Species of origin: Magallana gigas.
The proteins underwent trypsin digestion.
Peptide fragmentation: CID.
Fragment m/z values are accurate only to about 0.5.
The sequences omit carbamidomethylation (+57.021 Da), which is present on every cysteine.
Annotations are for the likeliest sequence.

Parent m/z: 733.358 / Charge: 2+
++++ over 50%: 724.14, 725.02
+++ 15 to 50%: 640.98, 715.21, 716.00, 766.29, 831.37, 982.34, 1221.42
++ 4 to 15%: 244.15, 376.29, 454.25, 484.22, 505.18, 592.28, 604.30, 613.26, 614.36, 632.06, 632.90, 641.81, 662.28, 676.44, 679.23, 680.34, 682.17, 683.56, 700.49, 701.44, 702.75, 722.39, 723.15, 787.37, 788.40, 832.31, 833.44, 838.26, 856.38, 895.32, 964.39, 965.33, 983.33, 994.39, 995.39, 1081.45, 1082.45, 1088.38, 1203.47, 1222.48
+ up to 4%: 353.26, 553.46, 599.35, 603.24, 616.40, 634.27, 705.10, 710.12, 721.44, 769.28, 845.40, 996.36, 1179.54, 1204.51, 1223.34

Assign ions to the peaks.
mz,ion
376.29,y3+
505.18,y4+
592.28,y5+
679.23,y6+
766.29,y7+
895.32,y8+
982.34,y9+
1081.45,y10+
484.22,b5+
700.49,b7+
787.37,b8+
662.28,y6-NH3+
964.39,y9-H2O+
769.28,b8-H2O+
856.38,b9-H2O+
244.15,a3+
724.14,prec-H2O++
680.34,y6+ isotope
983.33,y9+ isotope
1082.45,y10+ isotope

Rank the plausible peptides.
ALSLVSESSSESNR
Est. probability: 99%